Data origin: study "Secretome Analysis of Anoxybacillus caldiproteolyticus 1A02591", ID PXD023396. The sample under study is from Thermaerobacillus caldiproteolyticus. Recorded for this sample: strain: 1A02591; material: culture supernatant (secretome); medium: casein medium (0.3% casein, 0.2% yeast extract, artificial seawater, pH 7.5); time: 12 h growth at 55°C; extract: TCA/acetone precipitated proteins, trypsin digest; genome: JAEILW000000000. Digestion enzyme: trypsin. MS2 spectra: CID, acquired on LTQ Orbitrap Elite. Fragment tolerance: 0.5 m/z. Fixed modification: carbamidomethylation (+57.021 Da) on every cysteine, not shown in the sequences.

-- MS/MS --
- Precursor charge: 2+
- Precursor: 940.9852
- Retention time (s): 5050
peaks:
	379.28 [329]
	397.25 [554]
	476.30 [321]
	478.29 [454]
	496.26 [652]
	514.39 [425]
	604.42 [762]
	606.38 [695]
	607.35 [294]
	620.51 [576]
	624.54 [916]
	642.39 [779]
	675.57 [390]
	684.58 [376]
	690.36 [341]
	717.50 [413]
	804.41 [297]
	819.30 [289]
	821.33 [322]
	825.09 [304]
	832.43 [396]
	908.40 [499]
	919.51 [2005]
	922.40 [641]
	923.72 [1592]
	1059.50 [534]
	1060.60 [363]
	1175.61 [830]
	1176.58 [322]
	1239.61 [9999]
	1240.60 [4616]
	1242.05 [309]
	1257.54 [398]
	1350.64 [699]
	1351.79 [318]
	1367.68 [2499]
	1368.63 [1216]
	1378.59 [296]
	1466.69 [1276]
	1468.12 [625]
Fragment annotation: 476.30 is y(4), 604.42 is y(6) +GA, 717.50 is y(7) +I, 832.43 is y(8) +D, 1239.61 is y(11) +PM[Oxidation]Y, 620.51 is y(11)++, 1367.68 is y(12) +Q, 684.58 is y(12)++, 1466.69 is y(13) +V, 514.39 is b(5), 642.39 is b(6) +Q, 1350.64 is y(12)-NH3, 397.25 is b(4)-H2O, 496.26 is b(5)-H2O, 624.54 is b(6)-H2O, 1240.60 is y(11) isotope, 1351.79 is y(12)-NH3 isotope, 1368.63 is y(12) isotope
Possible sequences:
#1 LTTVVQPM[Oxidation]YDIGAVAMR - 0.90
Elemental formula: C82H137N21O25S2
Calculated mass: 1879.9536 Da
Error: +1.2 ppm
Protein: Catabolite control protein A (HNR31_000587, A0A7W0BXQ5)
Residues: 286-302
Organism: Thermaerobacillus caldiproteolyticus
Neutral mass: 1879.956 Da
Order not fixed by the main ion series: L1-V4, P7-Y9, G12-A13, V14-R17